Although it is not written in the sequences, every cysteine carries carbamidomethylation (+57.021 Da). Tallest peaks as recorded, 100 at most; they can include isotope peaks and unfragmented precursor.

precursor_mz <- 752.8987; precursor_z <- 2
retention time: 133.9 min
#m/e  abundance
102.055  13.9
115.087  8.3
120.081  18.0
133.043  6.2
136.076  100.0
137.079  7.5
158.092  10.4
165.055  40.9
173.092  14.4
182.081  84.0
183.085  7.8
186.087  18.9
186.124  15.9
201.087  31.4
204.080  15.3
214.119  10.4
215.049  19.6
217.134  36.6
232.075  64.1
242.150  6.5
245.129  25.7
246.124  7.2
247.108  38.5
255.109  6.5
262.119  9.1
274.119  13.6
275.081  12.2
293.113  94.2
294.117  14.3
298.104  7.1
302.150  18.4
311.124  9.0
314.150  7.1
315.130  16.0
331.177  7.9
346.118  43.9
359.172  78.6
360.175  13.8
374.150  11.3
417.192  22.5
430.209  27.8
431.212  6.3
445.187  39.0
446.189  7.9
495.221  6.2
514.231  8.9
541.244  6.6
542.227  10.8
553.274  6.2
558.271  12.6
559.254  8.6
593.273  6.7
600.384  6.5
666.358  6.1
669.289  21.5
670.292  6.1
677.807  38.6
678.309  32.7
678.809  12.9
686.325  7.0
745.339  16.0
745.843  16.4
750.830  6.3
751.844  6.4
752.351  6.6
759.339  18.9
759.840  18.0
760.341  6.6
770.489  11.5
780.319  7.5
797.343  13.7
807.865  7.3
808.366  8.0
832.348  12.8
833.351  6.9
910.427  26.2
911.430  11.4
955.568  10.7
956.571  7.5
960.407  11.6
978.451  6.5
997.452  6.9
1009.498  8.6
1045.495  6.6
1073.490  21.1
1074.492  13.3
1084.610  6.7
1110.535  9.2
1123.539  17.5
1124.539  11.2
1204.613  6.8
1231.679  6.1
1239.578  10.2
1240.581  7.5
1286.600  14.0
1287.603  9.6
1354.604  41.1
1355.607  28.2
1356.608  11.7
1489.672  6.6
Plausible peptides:
1) SWFEGQGLAGK[+56.0262]LR	40%
Matched peaks: 102.055 is imm E; 120.081 is imm F; 158.092 is y1-NH3; 246.124 is a2; 274.119 is b2; 600.384 is y5; 770.489 is y7; 955.568 is y9; 956.571 is y9 M+1; 1084.610 is y10; 1231.679 is y11

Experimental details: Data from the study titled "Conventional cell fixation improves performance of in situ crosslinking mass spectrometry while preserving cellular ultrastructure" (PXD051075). Organisms in this study: Escherichia coli and Homo sapiens. Recorded for this sample: strain: A549; material: cells; treatment: no fixation; dose: 1 mM labeling reagent; time: 30 min labeling; medium: Ham's F-12K with 10% FBS. Peptides were produced with trypsin as the protease. The mass spectrometer used was Orbitrap Eclipse, with HCD as the fragmentation method.